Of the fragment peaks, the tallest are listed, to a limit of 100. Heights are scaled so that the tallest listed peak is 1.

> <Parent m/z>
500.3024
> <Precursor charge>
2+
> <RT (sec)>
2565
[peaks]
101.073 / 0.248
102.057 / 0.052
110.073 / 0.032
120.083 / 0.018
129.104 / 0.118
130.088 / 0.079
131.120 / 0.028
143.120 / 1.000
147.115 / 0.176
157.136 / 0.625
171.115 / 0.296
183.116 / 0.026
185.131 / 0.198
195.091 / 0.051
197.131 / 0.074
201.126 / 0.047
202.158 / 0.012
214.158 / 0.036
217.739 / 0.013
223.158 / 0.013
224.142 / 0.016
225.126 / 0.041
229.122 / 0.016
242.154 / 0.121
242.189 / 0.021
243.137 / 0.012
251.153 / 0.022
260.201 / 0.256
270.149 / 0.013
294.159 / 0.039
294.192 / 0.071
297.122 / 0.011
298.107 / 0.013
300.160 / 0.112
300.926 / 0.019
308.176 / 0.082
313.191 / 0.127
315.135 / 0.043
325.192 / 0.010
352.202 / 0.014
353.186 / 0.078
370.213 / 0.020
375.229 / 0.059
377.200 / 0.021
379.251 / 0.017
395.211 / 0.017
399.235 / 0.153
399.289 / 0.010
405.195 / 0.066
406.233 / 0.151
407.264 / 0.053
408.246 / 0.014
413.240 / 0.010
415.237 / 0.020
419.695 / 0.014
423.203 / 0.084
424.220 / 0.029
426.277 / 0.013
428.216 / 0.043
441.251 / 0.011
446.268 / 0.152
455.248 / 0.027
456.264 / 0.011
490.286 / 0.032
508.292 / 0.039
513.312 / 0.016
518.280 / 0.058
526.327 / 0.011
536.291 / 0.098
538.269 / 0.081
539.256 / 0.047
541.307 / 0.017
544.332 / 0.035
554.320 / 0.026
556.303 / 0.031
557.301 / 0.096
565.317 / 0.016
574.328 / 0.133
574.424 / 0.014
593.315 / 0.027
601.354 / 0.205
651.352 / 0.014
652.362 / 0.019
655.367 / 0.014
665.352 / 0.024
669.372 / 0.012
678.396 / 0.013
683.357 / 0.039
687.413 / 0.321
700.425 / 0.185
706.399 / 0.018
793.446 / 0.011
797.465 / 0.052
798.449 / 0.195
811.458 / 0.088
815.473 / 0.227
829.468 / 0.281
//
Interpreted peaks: 147.115 -> y_1 +K, 260.201 -> y_2 +L, 375.229 -> y_3 +D, 446.268 -> y_4 +A, 574.328 -> y_5 +Q, 687.413 -> y_6 +L, 815.473 -> y_7 +Q, 185.131 -> b_2 +AL, 313.191 -> b_3 +Q, 426.277 -> b_4 +L, 129.104 -> y_1-H2O, 130.088 -> y_1-NH3, 242.189 -> y_2-H2O, 557.301 -> y_5-NH3, 797.465 -> y_7-H2O, 798.449 -> y_7-NH3, 399.235 -> y_7-H2O++, 157.136 -> a_2, 300.160 -> internal ADL, 315.135 -> internal QAD, 370.213 -> internal QLQ, 441.251 -> internal QLQA, 101.073 -> imm. Q
Interpretation: ALQLQADLK
Conf.: 99%
Not ruled out: nothing close
PTMs: none; Chemical formula: C44H78N12O14; Calculated monoisotopic mass: 998.5760 Da; Intensity explained: 44%; Backbone bonds with an ion: 7 of 8; Source protein: Alanine--tRNA ligase (alaS, A0A1D2KAI1); Residues: 738-746; Species: Brochothrix thermosphacta; Measured neutral mass: 998.590 Da

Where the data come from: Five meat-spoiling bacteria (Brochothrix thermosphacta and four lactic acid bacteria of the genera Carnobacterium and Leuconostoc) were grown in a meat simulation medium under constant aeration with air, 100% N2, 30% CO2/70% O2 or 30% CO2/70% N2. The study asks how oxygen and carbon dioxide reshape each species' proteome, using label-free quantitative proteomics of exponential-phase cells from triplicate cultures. The sample: material: bacterial cells; medium: meat simulation medium; time: exponential growth phase. Protease: trypsin. MS2 spectra: HCD, acquired on Q Exactive HF-X.